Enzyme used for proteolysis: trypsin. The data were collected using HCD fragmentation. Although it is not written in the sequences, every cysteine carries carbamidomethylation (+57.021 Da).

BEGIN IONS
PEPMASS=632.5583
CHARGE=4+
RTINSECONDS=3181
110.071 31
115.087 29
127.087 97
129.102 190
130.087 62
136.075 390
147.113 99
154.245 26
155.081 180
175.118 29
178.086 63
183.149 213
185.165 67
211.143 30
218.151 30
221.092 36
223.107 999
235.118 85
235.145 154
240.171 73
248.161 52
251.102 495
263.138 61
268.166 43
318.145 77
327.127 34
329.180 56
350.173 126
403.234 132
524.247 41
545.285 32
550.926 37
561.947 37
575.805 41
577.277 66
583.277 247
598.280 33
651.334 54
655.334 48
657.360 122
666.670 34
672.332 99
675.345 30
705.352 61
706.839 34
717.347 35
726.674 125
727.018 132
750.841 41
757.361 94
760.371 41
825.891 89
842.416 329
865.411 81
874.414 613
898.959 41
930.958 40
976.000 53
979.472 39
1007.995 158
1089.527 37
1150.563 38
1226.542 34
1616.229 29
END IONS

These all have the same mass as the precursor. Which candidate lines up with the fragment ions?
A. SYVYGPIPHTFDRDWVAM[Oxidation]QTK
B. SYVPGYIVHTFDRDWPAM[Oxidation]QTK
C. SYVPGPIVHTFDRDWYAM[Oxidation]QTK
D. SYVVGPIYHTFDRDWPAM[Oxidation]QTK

A
Matched b and y ions: 17 for A, 11 for B, 7 for C and 8 for D.

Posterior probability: 99%
Ion assignments: imm(H) (110.071) | internal GP-CO (127.087) | y_1-H2O (129.102) | y_1-NH3 (130.087) | imm(Y) (136.075) | y_1 (147.113) | internal GP (155.081) | internal PI-CO (183.149) | internal PI (211.143) | internal YG (221.092) | a_2 (223.107) | internal PH (235.118) | internal YV-CO (235.145) | y_2 (248.161) | b_2 (251.102) | internal YV (263.138) | internal GPI (268.166) | internal YGP (318.145) | b_3 (350.173) | y_13^3+ (550.926) | y_14^3+ (583.277) | y_17^3+ (672.332) | y_6-H2O (675.345) | y_11^2+ (706.839) | y_18^3+ (726.674) | y_12^2+ (757.361) | y_13^2+ (825.891) | y_14-CH4SO^2+ (842.416) | y_14-H2O^2+ (865.411) | y_14^2+ (874.414) | y_15-CH4SO^2+ (898.959) | y_15^2+ (930.958) | y_17-CH4SO^2+ (976.000) | y_16^2+ (979.472) | y_17^2+ (1007.995) | y_18^2+ (1089.527) | y_9 (1150.563)